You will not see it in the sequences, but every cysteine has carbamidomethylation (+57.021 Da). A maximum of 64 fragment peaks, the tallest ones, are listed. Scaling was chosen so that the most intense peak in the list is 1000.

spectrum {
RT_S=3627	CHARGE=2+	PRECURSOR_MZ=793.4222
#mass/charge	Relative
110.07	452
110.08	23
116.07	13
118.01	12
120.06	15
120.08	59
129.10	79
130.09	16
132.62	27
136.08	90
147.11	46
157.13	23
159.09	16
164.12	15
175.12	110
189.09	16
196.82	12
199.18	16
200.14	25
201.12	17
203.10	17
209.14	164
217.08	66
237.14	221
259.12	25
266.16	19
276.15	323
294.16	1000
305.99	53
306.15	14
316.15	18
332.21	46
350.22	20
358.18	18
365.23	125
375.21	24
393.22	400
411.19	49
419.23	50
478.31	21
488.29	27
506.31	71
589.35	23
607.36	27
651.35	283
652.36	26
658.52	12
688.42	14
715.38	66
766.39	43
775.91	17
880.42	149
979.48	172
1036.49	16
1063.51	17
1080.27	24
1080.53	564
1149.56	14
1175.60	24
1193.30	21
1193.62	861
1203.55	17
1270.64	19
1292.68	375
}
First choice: GVHVITVNDYLAER (99%)
Theoretical neutral mass: 1584.8260 Da
Precursor mass error: +2.4 ppm
Share of listed intensity explained: 86%
Bond coverage: 9 of 13
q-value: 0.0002
From protein: Protein translocase subunit SecA 2 (secA2, Q183M9)
Residues: 123-136
Taxon: Clostridioides difficile
Observed mass: 1584.830 Da
Stretches of unproven order: G1-V2, N8-D9, L11-E13
Identified fragments: [(110.07, "H immonium"), (129.10, "a2"), (136.08, "Y immonium"), (175.12, "y1"), (201.12, "int. TV"), (209.14, "int. VH-CO"), (237.14, "int. VH"), (266.16, "a3"), (276.15, "b3-H2O"), (294.16, "b3"), (350.22, "int. HVI"), (365.23, "a4"), (393.22, "b4"), (478.31, "a5"), (488.29, "y4"), (506.31, "b5"), (589.35, "b6-H2O"), (607.36, "b6"), (651.35, "y5"), (688.42, "b7-H2O"), (715.38, "y12^2"), (880.42, "y7"), (979.48, "y8"), (1063.51, "y9-NH3"), (1080.53, "y9"), (1175.60, "y10-H2O"), (1193.62, "y10"), (1292.68, "y11")]

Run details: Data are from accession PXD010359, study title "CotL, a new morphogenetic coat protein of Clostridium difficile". Sample organism: Clostridioides difficile 630. Sample details: strain: 630; material: spores; extract: total spore proteins, urea 8 M. The enzyme used for digestion was trypsin. Note that the data were acquired on Q Exactive HF with HCD fragmentation.